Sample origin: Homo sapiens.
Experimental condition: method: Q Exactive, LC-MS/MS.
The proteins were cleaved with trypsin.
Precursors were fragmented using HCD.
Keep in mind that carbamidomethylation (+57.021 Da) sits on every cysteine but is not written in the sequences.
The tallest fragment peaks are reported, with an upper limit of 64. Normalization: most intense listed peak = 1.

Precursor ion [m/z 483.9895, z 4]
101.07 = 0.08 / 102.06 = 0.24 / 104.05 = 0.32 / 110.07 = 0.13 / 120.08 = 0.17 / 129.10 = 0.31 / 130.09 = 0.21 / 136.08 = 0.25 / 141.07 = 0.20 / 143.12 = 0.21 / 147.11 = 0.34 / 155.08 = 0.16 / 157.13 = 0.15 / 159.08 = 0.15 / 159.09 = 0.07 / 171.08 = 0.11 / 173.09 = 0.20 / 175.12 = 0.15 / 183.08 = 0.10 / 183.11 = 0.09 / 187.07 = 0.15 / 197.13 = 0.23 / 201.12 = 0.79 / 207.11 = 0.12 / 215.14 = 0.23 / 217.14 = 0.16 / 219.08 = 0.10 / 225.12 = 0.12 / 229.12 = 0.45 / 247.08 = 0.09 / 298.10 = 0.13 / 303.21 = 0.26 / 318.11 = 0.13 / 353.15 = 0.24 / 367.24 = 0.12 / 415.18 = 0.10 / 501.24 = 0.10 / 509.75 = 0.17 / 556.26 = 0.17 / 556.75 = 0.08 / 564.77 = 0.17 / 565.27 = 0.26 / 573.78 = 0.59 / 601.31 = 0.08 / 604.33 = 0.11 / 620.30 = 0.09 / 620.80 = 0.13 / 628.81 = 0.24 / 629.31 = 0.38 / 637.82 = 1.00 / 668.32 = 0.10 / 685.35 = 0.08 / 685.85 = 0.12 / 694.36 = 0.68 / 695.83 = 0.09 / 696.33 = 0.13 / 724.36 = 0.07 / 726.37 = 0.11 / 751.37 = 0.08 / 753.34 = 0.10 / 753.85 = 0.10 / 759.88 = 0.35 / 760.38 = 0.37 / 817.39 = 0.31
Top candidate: VEADMIQQREEWDRK (99%)
PTMs: none
Monoisotopic mass: 1931.9160 Da
Mass error: +6.7 ppm
Organism: Homo sapiens
Precursor neutral mass: 1931.929 Da
Order not shown by the fragments: V1-E2, Q7-E11, W12-D13
Marked peaks: 147.11: y1 +K, 303.21: y2 +R, 604.33: y4 +WD, 637.82: y9++, 694.36: y10++ +I, 759.88: y11++ +M, 817.39: y12++ +D, 229.12: b2 +VE, 415.18: b4 +AD, 129.10: y1-H2O, 130.09: y1-NH3, 628.81: y9-H2O++, 629.31: y9-NH3++, 685.35: y10-H2O++, 685.85: y10-NH3++, 751.37: y11-NH3++, 201.12: a2, 159.08: int. AD-CO, 187.07: int. AD, 219.08: int. DM-CO, 247.08: int. DM, 318.11: int. ADM, 101.07: immonium Q, 102.06: immonium E, 104.05: immonium M, 159.09: immonium W, 760.38: y11++ M+1